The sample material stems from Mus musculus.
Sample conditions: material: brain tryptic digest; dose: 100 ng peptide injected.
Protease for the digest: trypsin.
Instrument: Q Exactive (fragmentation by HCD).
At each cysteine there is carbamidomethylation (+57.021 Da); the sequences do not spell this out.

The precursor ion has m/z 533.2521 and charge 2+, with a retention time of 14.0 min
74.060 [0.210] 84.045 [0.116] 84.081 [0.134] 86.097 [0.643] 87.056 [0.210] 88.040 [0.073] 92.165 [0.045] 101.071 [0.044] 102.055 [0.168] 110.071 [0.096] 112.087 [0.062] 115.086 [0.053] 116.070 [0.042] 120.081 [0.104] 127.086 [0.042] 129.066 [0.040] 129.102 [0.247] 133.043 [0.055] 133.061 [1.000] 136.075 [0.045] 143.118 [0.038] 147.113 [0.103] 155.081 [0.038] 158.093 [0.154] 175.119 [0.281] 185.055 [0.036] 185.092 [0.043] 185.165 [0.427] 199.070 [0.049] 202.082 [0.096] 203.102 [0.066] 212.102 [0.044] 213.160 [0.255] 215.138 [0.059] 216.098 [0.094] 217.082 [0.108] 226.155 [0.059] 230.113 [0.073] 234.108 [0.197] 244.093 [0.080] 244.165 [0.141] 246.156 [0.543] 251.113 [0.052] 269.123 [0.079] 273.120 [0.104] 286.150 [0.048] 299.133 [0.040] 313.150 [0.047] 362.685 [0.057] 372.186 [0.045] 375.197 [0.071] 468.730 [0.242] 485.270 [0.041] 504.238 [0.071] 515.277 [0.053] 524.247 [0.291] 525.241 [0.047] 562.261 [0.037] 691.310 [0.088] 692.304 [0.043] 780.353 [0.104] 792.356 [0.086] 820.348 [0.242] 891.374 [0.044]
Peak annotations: 175.119 y1 +R; 246.156 y2 +A; 375.197 y3 +E; 504.238 y4 +E; 780.353 y6 +FE; 468.730 y7(2+) +R; 286.150 b2 +ER; 562.261 b4 +FE; 691.310 b5 +E; 820.348 b6 +E; 158.093 y1-17; 269.123 b2-17; 273.120 b4-17(2+); 102.055 a1; 792.356 a6; 524.247 precursor-18(2+); 84.045 imm(E-18); 112.087 imm(R-17); 120.081 imm(F)
Sequence: ERFEEEAR - confident
Molecular formula: C44H68N14O17 | Calculated mass: 1064.4887 Da | Precursor mass error: +0.9 ppm | Bonds covered: 6 of 7 | Order taken from the database: F3-E4